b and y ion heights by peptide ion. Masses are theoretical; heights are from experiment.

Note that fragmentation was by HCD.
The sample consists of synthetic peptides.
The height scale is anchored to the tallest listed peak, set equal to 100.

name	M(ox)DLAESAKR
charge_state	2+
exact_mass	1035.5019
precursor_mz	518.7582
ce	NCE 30
mass	int	Ion
175.119	25.00	y1+
263.070	52.00	b2+
303.214	3.00	y2+
331.185	4.00	y6++
374.251	6.00	y3+
376.154	43.99	b3+
387.727	18.99	y7++
445.241	6.00	y8++
447.191	6.00	b4+
461.283	31.01	y4+
576.233	2.00	b5+
590.326	52.98	y5+
661.363	100.00	y6+
774.447	39.99	y7+
889.474	17.00	y8+
$$$$

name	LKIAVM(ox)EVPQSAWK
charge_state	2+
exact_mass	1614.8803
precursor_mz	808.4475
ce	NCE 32
mass	int	Ion
147.113	11.00	y1+
242.186	43.99	b2+
333.192	22.00	y2+
355.270	28.00	b3+
404.229	7.00	y3+
426.307	10.00	b4+
491.261	13.00	y4+
525.376	10.00	b5+
546.263	9.00	y9++
595.797	3.00	y10++
606.836	1.00	b11++
619.320	2.00	y5+
672.411	2.00	b6+
687.858	3.00	y12++
716.373	100.00	y6+
751.905	7.00	y13++
801.454	4.00	b7+
815.441	15.00	y7+
900.522	13.00	b8+
944.484	14.00	y8+
1091.519	18.99	y9+
1125.634	1.00	b10+
1190.587	13.00	y10+
1261.625	20.00	y11+
1283.703	5.00	b12+
1374.709	12.00	y12+
$$$$

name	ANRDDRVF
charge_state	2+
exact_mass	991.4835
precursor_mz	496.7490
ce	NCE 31
mass	int	Ion
166.086	33.01	y1+
186.087	18.01	b2+
265.155	11.00	y2+
342.188	13.00	b3+
364.675	100.00	b6++
404.209	11.00	y6++
414.210	22.00	b7++
421.256	56.01	y3+
457.215	81.98	b4+
461.230	7.00	y7++
536.283	68.02	y4+
572.242	39.99	b5+
651.310	29.00	y5+
$$$$

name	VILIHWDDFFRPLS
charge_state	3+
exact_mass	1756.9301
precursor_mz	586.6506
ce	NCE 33
mass	int	Ion
106.050	2.00	y1+
110.071	37.01	immonium H
213.160	31.01	b2+
316.187	9.00	y3+
326.244	4.00	b3+
472.288	9.00	y4+
619.356	13.00	y5+
660.312	100.00	y10++
716.854	11.00	y11++
766.425	13.00	y6+
773.396	30.00	y12++
829.938	13.00	y13++
881.452	11.00	y7+
992.520	2.00	b8+
996.479	25.00	y8+
1182.558	40.99	y9+
1319.617	9.00	y10+
$$$$

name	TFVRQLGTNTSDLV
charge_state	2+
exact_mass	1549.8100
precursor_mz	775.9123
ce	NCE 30
mass	int	Ion
118.086	5.00	y1+
231.170	45.00	y2+
249.123	52.00	b2+
346.197	2.00	y3+
348.192	7.00	b3+
433.229	2.00	y4+
452.256	3.00	b8++
504.293	20.00	b4+
509.277	12.00	b9++
534.277	3.00	y5+
559.801	40.99	b10++
603.317	3.00	b11++
632.352	28.00	b5+
660.831	34.01	b12++
745.436	100.00	b6+
802.457	36.01	b7+
806.389	2.00	y8+
903.505	45.00	b8+
1017.548	38.99	b9+
1118.595	15.00	b10+
1203.633	8.00	y11+
1205.627	18.01	b11+
1320.654	89.01	b12+
$$$$

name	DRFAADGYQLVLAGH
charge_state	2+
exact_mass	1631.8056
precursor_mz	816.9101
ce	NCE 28
mass	int	Ion
156.077	100.00	y1+
213.098	91.99	y2+
272.135	4.00	b2+
284.135	62.99	y3+
397.219	58.98	y4+
419.204	2.00	b3+
448.698	5.00	b8++
490.241	3.00	b4+
496.288	15.00	y5+
512.728	21.00	b9++
561.278	8.00	b5+
569.270	34.01	b10++
609.372	6.00	y6+
618.804	20.00	b11++
675.346	6.00	b12++
676.305	46.00	b6+
710.865	2.00	b13++
733.326	4.00	b7+
737.430	2.00	y7+
759.397	27.00	y14++
896.390	8.00	b8+
957.515	15.00	y9+
1024.448	23.00	b9+
1072.542	3.00	y10+
1137.532	25.00	b10+
1143.579	2.00	y11+
1214.616	1.00	y12+
1236.601	39.99	b11+
1349.685	31.01	b12+
1361.685	2.00	y13+
1420.722	37.01	b13+
1477.743	48.00	b14+
$$$$

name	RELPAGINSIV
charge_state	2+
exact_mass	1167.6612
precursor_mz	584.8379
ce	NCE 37
mass	int	Ion
118.086	3.00	y1+
231.170	6.00	y2+
284.166	4.00	b5++
286.151	5.00	b2+
312.677	6.00	b6++
369.219	2.00	b7++
399.235	16.00	b3+
469.756	9.00	b9++
496.288	2.00	b4+
567.325	18.99	b5+
624.346	100.00	b6+
737.430	56.01	b7+
851.473	20.00	b8+
938.505	28.00	b9+
1051.589	1.00	b10+
$$$$

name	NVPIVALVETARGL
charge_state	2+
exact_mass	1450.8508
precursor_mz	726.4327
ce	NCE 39
mass	int	Ion
132.102	1.00	y1+
189.123	2.00	y2+
214.119	18.01	b2+
311.171	9.00	b3+
345.224	4.00	y3+
416.262	8.00	y4+
424.255	3.00	b4+
517.309	26.00	y5+
646.352	37.01	y6+
745.420	54.98	y7+
858.504	50.98	y8+
929.541	85.01	y9+
1028.610	100.00	y10+
1141.694	18.01	y11+
1238.747	87.99	y12+
$$$$

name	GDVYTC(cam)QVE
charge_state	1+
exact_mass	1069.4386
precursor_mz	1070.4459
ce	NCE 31
mass	int	Ion
148.060	23.00	y1+
247.129	11.00	y2+
272.124	100.00	b3+
375.187	23.00	y3+
435.187	30.00	b4+
535.218	46.00	y4+
536.235	60.99	b5+
636.266	11.00	y5+
696.266	24.00	b6+
824.324	23.00	b7+
923.393	18.01	b8+
$$$$

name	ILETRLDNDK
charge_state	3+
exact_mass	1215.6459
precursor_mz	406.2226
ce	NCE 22
mass	int	Ion
147.113	2.00	y1+
227.175	8.00	b2+
376.183	2.00	y3+
431.225	10.00	y7++
495.746	87.99	y8++
552.288	100.00	y9++
$$$$

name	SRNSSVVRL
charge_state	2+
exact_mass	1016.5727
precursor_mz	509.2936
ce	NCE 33
mass	int	Ion
132.102	17.00	y1+
244.140	17.00	b2+
288.203	14.00	y2+
316.162	4.00	b6++
358.183	7.00	b3+
387.271	13.00	y3+
443.746	87.01	b8++
465.778	9.00	y8++
486.340	11.00	y4+
532.247	20.00	b5+
573.372	27.00	y5+
631.316	72.02	b6+
660.404	39.99	y6+
730.384	60.01	b7+
774.447	100.00	y7+
$$$$

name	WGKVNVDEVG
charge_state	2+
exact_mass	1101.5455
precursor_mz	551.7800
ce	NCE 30
mass	int	Ion
175.108	41.99	y2+
304.150	2.00	y3+
372.203	3.00	b3+
400.208	15.00	b7++
464.730	34.01	b8++
471.271	8.00	b4+
585.314	6.00	b5+
684.383	17.00	b6+
799.410	17.00	b7+
859.452	2.00	y8+
916.473	5.00	y9+
928.452	100.00	b8+
$$$$

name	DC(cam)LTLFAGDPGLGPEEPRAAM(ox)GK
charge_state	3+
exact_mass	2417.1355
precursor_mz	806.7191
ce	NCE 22
mass	int	Ion
276.065	18.99	b2+
373.703	2.00	y7++
389.149	13.00	b3+
490.197	20.00	b4+
551.271	2.00	y10++
579.782	8.00	y11++
603.281	14.00	b5+
636.324	2.00	y12++
713.361	66.02	y14++
746.398	2.00	y7+
750.349	21.00	b6+
770.875	9.00	y15++
799.386	81.98	y16++
821.386	18.01	b7+
834.904	66.99	y17++
878.408	3.00	b8+
908.438	100.00	y18++
964.980	33.01	y19++
993.435	5.00	b9+
1015.504	32.01	y20++
1072.046	10.00	y21++
1101.536	1.00	y10+
1158.557	2.00	y11+
1260.593	1.00	b12+
1425.715	1.00	y14+
$$$$